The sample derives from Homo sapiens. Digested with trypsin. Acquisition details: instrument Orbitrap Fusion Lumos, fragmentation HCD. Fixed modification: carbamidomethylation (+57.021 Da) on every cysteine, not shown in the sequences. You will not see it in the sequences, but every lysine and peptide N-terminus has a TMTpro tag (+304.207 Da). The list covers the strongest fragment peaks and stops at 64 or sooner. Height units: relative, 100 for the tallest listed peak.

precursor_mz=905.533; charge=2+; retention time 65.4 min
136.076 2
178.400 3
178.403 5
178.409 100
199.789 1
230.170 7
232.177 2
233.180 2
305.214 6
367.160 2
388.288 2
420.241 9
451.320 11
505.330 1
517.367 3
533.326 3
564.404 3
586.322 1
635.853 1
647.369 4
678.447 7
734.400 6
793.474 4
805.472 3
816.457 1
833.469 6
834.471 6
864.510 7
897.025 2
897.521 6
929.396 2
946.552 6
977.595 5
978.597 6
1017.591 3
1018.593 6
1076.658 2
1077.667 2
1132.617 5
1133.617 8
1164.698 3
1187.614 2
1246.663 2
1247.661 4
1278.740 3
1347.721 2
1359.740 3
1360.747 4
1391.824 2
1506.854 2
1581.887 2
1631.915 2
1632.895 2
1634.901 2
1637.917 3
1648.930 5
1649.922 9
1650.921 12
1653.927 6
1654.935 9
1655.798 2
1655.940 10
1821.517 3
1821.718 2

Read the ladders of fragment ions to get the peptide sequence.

With a charge of 2+, the precursor at m/z 905.533 amounts to 1809.051 Da as a neutral molecule.

y ions: C-terminus first, starting mass water plus a proton (19.018):
y1 451.320: +432.302 = K(+304.21)
y2 564.404: +113.084 = L/I
y3 678.447: +114.043 = N
y4 793.474: +115.027 = D
y5 864.510: +71.036 = A
y6 977.595: +113.085 = L/I
y7 1076.658: +99.063 = V
Taking the last y ion from MH+ leaves 733.40 = an open gap

b ions read from the N-terminal end; the starting point is a proton (1.007):
b1 420.241: +419.234 = D with the terminal +304.21
b2 533.326: +113.085 = L/I
b3 647.369: +114.043 = N
b4 734.400: +87.031 = S
b5 833.469: +99.069 = V
b6 946.552: +113.083 = L/I
b7 1017.591: +71.039 = A
b8 1132.617: +115.026 = D
b9 1246.663: +114.046 = N
b10 1359.740: +113.077 = L/I
(MH+ - H2O) less the final b ion: 432.31 = K(+304.21)

The peptide assignment is DLNSVLADNLK, for which the calculated mass is 1809.049 Da. These steps cannot tell L from I.

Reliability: 0.99
Ions assigned: 451.320 = y1, 420.241 = b1, 864.510 = y5, 678.447 = y3, 834.471 = b5 13C, 833.469 = b5, 734.400 = b4, 946.552 = b6, 978.597 = y6 13C, 305.214 = whole tag, 977.595 = y6, 1132.617 = b8, 793.474 = y4, 1360.747 = b10 13C, 647.369 = b3, 805.472 = a5, 1017.591 = b7, 1359.740 = b10, 564.404 = y2, 533.326 = b2, 1246.663 = b9, 897.025 = parent-NH3 2+, 1077.667 = y7 13C, 1076.658 = y7, 505.330 = a2